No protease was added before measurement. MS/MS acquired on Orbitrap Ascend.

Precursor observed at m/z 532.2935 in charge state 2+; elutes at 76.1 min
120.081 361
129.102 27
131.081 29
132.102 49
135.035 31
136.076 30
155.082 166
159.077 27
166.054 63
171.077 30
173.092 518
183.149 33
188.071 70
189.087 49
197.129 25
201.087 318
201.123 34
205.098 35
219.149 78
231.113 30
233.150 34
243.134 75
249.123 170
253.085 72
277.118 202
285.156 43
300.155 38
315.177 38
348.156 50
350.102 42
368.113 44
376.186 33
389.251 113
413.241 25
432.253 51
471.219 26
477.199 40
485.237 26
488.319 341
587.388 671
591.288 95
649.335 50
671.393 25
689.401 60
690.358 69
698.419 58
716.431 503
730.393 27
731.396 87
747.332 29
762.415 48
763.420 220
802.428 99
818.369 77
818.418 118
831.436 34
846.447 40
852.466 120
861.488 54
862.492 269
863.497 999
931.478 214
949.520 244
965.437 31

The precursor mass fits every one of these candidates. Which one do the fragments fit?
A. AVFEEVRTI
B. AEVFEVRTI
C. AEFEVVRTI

The answer is C. Number of matched b and y ions: 5 for A, 9 for B and 12 for C.

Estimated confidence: confident
Labelled peaks:
  120.081 imm(F)
  132.102 y1
  173.092 a2
  201.087 b2
  233.150 y2
  249.123 internal EF-CO
  277.118 internal EF
  348.156 b3
  376.186 internal FEV
  389.251 y3
  432.253 y7++
  477.199 b4
  488.319 y4
  587.388 y5
  698.419 y6-H2O
  716.431 y6
  831.436 b7
  863.497 y7
Another precursor seems to contribute: AEVLRTMEL [z=2] - b3 300.155, b4 413.241, y5 649.335, y6 762.415, y7 861.488